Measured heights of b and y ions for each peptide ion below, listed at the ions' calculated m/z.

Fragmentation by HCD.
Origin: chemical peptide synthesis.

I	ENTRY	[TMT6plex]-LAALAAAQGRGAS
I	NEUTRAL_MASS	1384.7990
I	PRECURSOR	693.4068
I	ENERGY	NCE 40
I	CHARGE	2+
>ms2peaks
106.050 , 3 = y1
177.087 , 3 = y2
234.108 , 2 = y3
343.254 , 100 = b1
390.210 , 7 = y4
414.291 , 86 = b2
447.231 , 14 = y5
485.328 , 98 = b3
575.290 , 7 = y6
576.856 , 14 = b10 2+
598.413 , 74 = b4
605.367 , 7 = b11 2+
640.885 , 6 = b12 2+
646.327 , 13 = y7
669.450 , 76 = b5
717.364 , 18 = y8
740.487 , 58 = b6
788.401 , 33 = y9
811.524 , 29 = b7
901.485 , 26 = y10
939.582 , 7 = b8
972.522 , 28 = y11
996.604 , 6 = b9
1043.559 , 53 = y12

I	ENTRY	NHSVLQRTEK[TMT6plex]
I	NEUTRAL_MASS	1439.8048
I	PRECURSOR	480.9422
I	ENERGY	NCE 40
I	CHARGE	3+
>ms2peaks
252.109 , 47 = b2
339.141 , 5 = b3
376.276 , 33 = y1
381.737 , 6 = y4 2+
445.766 , 11 = y5 2+
502.309 , 28 = y6 2+
505.318 , 20 = y2
551.843 , 38 = y7 2+
595.359 , 100 = y8 2+
606.366 , 29 = y3

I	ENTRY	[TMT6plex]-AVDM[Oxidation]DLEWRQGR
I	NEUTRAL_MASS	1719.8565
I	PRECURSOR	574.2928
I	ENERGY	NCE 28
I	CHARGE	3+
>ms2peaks
175.119 , 4 = y1
232.140 , 2 = y2
258.654 , 1 = y4 2+
301.207 , 2 = b1
351.693 , 43 = y5 2+
360.199 , 4 = y3
400.276 , 2 = b2
416.215 , 1 = y6 2+
472.757 , 100 = y7 2+
515.303 , 24 = b3
516.300 , 5 = y4
603.788 , 25 = y9 2+
681.340 , 2 = b9 2+
710.836 , 1 = y11 2+
773.880 , 2 = b11 2+
777.365 , 18 = b5
1019.492 , 4 = b7

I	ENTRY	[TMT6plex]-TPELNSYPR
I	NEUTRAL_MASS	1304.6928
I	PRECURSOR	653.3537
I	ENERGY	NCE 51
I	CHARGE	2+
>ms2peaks
175.119 , 65 = y1
272.172 , 57 = y2
331.218 , 83 = b1
435.235 , 7 = y3
522.267 , 12 = y4
557.313 , 100 = b3
636.310 , 5 = y5
670.397 , 33 = b4
749.394 , 14 = y6
784.440 , 17 = b5
878.437 , 5 = y7
975.489 , 8 = y8

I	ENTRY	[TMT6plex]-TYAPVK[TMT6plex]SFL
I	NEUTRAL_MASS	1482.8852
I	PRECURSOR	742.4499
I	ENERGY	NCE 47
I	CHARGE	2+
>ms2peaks
279.170 , 2 = y2
331.218 , 100 = b1
494.281 , 66 = b2
559.852 , 2 = b6 2+
565.318 , 46 = b3
662.371 , 5 = b4
723.460 , 9 = y4
761.440 , 5 = b5
822.529 , 2 = y5
919.581 , 9 = y6
990.619 , 2 = y7

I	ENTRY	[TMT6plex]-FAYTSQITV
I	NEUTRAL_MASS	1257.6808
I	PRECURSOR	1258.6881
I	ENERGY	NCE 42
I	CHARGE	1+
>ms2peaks
219.134 , 2 = y2
377.239 , 100 = b1
448.276 , 86 = b2
611.339 , 39 = b3
712.387 , 20 = b4
799.419 , 8 = b5
927.477 , 4 = b6

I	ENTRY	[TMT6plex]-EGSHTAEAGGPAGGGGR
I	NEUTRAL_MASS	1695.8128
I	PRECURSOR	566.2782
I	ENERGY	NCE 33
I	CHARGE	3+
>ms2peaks
175.119 , 67 = y1
286.151 , 11 = y7 2+
289.162 , 5 = y3
320.666 , 65 = b4 2+
343.172 , 4 = y9 2+
346.183 , 7 = y4
359.213 , 11 = b1
371.190 , 58 = b5 2+
403.205 , 32 = y5
406.709 , 15 = b6 2+
416.234 , 20 = b2
471.230 , 13 = b7 2+
474.242 , 29 = y6
503.266 , 100 = b3
506.749 , 7 = b8 2+
563.770 , 3 = b10 2+
571.295 , 29 = y7